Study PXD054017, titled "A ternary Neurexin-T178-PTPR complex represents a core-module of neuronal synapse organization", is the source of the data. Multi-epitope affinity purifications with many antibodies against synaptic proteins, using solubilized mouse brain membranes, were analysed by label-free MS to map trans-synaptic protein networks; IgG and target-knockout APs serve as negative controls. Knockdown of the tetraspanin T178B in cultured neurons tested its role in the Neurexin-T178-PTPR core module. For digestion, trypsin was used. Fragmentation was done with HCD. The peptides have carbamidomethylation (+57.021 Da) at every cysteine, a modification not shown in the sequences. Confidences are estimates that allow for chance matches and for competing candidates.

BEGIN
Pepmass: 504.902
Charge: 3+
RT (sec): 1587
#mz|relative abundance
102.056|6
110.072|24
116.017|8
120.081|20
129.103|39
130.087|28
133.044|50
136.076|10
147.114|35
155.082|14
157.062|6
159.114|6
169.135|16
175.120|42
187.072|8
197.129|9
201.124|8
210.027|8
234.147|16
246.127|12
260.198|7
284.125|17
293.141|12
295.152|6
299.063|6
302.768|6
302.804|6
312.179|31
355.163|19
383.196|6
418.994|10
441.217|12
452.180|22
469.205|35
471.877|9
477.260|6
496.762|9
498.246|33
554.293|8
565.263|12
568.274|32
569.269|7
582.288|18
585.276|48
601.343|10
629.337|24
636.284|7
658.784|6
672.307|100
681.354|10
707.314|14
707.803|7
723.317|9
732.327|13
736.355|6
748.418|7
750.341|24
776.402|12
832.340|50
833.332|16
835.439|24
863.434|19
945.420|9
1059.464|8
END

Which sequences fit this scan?
VPGEANLCSSGEHR (99%)

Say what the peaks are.
y6+ at 672.307, y7+ at 832.340, imm C(cam) at 133.044, y5+ at 585.276, y1+ at 175.120, int. PGEAN at 469.205, y4+ at 498.246, b6+ at 568.274, y2+ at 312.179, imm H at 110.072, int. PGEA at 355.163, int. PGEANL at 582.288, int. PGE at 284.125, a2+ at 169.135, int. PG at 155.082, y13++ at 707.314, y3+ at 441.217, y5++ at 293.141, b7+ at 681.354, y8+ at 945.420, b2+ at 197.129, y13+++ at 471.877, int. GE at 187.072, y9+ at 1059.464, b4+ at 383.196, y2-NH3+ at 295.152, y12++ at 658.784, imm E at 102.056